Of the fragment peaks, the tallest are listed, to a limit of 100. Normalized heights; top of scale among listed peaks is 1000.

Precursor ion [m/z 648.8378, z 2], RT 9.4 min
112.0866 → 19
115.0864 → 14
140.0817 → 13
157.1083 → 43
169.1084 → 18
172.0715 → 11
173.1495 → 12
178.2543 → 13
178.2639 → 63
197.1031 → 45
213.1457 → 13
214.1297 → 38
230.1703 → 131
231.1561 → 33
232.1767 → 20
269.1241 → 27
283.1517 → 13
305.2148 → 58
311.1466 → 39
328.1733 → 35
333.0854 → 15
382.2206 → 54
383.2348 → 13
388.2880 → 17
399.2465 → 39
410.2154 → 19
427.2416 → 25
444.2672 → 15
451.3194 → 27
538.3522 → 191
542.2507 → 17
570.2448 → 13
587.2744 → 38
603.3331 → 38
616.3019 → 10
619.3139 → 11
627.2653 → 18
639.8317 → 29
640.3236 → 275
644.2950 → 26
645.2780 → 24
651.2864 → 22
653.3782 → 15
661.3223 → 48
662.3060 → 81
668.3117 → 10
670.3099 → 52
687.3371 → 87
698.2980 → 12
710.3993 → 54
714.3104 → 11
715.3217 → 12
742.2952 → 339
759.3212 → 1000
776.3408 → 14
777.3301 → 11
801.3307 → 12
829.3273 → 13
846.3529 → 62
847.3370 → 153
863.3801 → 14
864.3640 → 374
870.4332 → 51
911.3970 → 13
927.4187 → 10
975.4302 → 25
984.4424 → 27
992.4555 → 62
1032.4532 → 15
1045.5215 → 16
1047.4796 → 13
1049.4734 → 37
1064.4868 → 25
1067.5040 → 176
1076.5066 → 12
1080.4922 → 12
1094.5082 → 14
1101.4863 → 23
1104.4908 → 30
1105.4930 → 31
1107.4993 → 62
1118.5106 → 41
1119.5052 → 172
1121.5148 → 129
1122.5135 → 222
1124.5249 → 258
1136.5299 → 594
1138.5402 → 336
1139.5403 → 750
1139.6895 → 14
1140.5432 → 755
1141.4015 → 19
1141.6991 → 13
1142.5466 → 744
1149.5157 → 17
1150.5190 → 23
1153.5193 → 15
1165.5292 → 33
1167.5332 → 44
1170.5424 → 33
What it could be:
* RGNVC(cam)GDSK(tmtpro)	0.99
Molecular formula: C45[13C]7H90N16[15N]2O18S
Calculated monoisotopic mass: 1295.6577 Da
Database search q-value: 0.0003
Taxon: Mus musculus
Order taken from the database: R1-G2
Interpreted peaks: 112.0866 is immonium R-NH3, 197.1031 is b2-NH3, 214.1297 is b2, 305.2148 is intact tag, 311.1466 is b3-NH3, 328.1733 is b3, 333.0854 is internal C(cam)GD, 399.2465 is a4, 410.2154 is b4-NH3, 427.2416 is b4, 451.3194 is y1, 538.3522 is y2, 570.2448 is b5-NH3, 587.2744 is b5, 616.3019 is a6, 627.2653 is b6-NH3, 639.8317 is precursor-H2O++, 640.3236 is precursor-NH3++, 644.2950 is b6, 653.3782 is y3, 710.3993 is y4, 742.2952 is b7-NH3, 759.3212 is b7, 829.3273 is b8-NH3, 846.3529 is b8, 870.4332 is y5

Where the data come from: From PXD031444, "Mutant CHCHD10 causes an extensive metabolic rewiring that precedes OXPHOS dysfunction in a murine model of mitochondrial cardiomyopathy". Origin (species): Mus musculus. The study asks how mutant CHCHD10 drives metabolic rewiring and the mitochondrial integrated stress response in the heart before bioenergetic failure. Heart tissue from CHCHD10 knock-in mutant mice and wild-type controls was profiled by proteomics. The sample: material: heart. Cleavage enzyme: trypsin. Spectra were recorded on Orbitrap Fusion Lumos using HCD fragmentation.